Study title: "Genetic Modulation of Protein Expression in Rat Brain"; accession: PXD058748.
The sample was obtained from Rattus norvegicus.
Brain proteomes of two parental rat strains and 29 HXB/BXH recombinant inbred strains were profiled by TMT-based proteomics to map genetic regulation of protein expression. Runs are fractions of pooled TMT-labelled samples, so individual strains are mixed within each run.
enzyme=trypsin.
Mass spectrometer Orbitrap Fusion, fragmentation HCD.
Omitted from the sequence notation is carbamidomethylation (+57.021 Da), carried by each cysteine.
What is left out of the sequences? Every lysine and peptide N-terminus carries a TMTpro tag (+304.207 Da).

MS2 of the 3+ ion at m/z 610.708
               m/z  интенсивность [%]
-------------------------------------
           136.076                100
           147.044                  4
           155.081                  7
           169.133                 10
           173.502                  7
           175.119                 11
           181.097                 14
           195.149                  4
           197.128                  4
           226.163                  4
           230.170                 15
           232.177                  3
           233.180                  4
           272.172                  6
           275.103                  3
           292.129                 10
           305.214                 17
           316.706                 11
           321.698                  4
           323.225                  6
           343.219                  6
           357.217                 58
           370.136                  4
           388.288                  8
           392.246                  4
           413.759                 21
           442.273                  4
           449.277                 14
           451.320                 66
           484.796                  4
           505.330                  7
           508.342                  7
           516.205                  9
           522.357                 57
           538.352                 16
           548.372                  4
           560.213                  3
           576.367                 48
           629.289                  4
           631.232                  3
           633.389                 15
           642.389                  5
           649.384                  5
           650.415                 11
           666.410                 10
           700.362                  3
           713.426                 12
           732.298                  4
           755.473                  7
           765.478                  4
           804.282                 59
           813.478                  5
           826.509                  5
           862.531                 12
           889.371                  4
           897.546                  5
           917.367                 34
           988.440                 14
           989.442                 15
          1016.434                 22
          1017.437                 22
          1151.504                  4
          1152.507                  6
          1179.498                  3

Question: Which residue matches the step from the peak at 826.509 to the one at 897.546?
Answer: The spacing comes out at 71.037. That corresponds to alanine (A), residue mass 71.037.

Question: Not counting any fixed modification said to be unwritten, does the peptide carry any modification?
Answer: None to report.

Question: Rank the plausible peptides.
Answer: SLAHLAAPVQSK, 0.99

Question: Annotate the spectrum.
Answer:
m/z 451.320: y1
m/z 226.163: y1++
m/z 538.352: y2
m/z 666.410: y3
m/z 765.478: y4
m/z 862.531: y5
m/z 392.246: b1
m/z 505.330: b2
m/z 576.367: b3
m/z 713.426: b4
m/z 357.217: b4++
m/z 826.509: b5
m/z 413.759: b5++
m/z 897.546: b6
m/z 449.277: b6++
m/z 484.796: b7++
m/z 649.384: y3-NH3
m/z 548.372: a3
m/z 305.214: tag ion

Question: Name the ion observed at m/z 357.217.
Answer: m/z 357.217, ion b4++, the first 4 residues (SLAH), charge 2+.

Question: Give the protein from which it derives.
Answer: Golgin subfamily A member 2 (Golga2, Q62839), residues 763 to 774.